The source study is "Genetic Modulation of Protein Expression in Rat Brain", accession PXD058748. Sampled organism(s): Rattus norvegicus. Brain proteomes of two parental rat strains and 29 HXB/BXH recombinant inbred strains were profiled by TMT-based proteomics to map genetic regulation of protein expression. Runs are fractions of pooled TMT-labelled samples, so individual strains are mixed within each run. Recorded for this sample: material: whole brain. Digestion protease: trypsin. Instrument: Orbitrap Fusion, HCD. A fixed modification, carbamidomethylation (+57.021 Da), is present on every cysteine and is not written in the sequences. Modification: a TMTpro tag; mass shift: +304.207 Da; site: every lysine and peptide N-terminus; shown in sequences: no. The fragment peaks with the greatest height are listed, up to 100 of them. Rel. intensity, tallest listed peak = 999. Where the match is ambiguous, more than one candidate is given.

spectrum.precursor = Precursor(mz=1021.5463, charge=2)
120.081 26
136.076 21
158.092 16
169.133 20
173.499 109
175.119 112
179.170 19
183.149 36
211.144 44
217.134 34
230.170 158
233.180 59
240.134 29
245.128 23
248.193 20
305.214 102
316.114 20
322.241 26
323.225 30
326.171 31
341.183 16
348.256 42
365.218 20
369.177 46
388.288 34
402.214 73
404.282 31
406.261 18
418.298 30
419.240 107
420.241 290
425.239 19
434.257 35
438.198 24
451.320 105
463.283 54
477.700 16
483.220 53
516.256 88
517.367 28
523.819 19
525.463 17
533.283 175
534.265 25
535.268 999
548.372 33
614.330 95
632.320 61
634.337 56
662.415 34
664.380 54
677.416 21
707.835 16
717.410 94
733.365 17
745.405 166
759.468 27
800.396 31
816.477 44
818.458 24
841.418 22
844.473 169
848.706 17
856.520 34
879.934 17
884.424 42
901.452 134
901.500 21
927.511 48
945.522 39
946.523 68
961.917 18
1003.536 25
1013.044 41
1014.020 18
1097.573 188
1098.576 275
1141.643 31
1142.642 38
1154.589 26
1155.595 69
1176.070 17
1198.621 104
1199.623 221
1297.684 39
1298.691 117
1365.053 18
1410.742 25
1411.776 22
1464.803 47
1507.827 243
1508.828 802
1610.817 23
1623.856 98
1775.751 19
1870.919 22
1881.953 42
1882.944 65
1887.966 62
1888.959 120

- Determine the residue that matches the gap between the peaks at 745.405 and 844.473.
  Gap 99.068: valine (V), residue mass 99.068.

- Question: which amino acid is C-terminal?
  Arginine (R).

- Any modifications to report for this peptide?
  Nope.

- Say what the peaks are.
    175.12 y1
  419.24 y3
  533.28 y4
  733.37 y6
  901.45 y8
  1097.57 y10
  1198.62 y11
  1297.68 y12
  1507.83 y14
  420.24 b1
  535.27 b2
  632.32 b3
  745.41 b4
  844.47 b5
  945.52 b6
  1141.64 b8
  1623.86 b13
  158.09 y1-NH3
  402.21 y3-NH3
  516.26 y4-NH3
  884.42 y8-NH3
  927.51 b6-H2O
  717.41 a4
  816.48 a5
  183.15 internal PL-CO
  211.14 internal PL
  217.13 internal PF-CO
  240.13 internal PAA
  245.13 internal PF
  326.17 internal DPL
  365.22 internal PVPA
  369.18 internal PAAE
  425.24 internal DPLV
  483.22 internal PAAEN
  120.08 F immonium
  305.21 whole tag
  1142.64 b8 13C

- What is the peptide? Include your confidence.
  DDPLVTPVPAAENPFR (99%)

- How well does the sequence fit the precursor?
  Theoretical m/z 1021.5475; mass error -1.2 ppm.

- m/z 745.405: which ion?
  At m/z 745.405: b4, corresponding to the first 4 residues (DDPL), charge 1+.

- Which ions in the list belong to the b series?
  b1, b2, b3, b4, b5, b6, b8 and b13.